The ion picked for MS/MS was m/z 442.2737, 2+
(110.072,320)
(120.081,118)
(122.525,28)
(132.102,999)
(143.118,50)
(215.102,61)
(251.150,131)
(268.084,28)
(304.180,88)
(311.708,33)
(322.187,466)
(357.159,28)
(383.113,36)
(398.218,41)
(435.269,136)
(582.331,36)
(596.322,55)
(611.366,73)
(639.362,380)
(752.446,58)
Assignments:
y1 132.102
b3 322.187
b4 435.269
b6 639.362
b7 752.446
b3-H2O 304.180
a6 611.366
int LH 251.150
int HLF 398.218
Imm-H 110.072
Imm-F 120.081
Best hit: ALHLFGLL
How sure: almost certain
Alternative assignments: -
Formula: C44H70N10O9 | Mass error: +0.1 ppm | Share of listed intensity explained: 89% | Taxon: Bacillus subtilis | Measured neutral mass: 882.533 Da | Specificity: one end was not made by the enzyme | Order taken from the database: A1-H3, F5-G6

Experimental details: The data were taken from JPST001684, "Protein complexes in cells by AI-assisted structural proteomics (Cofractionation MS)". This one is from Bacillus subtilis subsp. subtilis str. 168. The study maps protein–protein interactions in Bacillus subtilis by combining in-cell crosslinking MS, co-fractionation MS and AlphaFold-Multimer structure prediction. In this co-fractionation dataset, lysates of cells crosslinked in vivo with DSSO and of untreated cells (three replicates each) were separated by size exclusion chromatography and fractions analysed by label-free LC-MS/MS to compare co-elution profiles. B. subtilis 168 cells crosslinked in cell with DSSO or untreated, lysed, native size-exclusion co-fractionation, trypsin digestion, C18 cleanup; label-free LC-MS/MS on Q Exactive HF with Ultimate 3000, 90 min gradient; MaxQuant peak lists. Recorded for this sample: strain: 168. Proteins were cut into peptides with trypsin.